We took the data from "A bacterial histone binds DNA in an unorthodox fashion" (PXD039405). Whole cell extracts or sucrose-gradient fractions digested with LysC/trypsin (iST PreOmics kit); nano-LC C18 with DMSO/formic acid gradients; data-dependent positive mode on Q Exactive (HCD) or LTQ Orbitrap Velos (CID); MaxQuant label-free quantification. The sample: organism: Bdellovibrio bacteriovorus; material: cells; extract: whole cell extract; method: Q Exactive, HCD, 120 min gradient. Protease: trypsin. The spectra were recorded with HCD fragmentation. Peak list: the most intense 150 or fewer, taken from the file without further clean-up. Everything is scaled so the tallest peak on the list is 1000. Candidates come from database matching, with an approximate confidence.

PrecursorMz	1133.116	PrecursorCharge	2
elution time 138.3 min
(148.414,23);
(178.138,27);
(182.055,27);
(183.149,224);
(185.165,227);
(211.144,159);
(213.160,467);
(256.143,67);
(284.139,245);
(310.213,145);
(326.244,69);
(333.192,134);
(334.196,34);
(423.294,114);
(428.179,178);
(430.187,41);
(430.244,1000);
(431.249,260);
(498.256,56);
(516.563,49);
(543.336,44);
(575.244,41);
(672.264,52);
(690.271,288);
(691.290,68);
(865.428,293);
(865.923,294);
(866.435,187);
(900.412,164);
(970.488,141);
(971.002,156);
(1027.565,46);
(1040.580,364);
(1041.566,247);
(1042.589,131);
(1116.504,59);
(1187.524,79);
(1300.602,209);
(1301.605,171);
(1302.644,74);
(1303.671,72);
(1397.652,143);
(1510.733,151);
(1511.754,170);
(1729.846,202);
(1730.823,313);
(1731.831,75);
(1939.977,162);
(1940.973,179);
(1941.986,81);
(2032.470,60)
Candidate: VLIPLPSQDFDPTEVAIPWK
Chance of being right: 90%
PTMs: none; Formula: C108H165N23O30; Monoisotopic mass: 2264.2093 Da; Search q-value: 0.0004; Species: Bdellovibrio bacteriovorus; Observed mass: 2264.217 Da; Order not fixed by the main ion series: V1-L2, P6-D11, P12-A16, W19-K20
Ion assignments:
333.192  y2 +WK
430.244  y3 +P
543.336  y4 +I
1040.580  y9
1729.846  y15
865.428  y15^2
1939.977  y17 +PL
970.488  y17^2
213.160  b2 +VL
326.244  b3 +I
423.294  b4 +P
185.165  a2
183.149  internal-IP-CO
211.144  internal-IP
256.143  internal-PW-CO
284.139  internal-PW
428.179  internal-PSQD
498.256  internal-PTEVA
575.244  internal-PSQDF
690.271  internal-PSQDFD
334.196  y2 13C
431.249  y3 13C
865.923  y15^2 13C
1940.973  y17 13C
1941.986  y17 13C2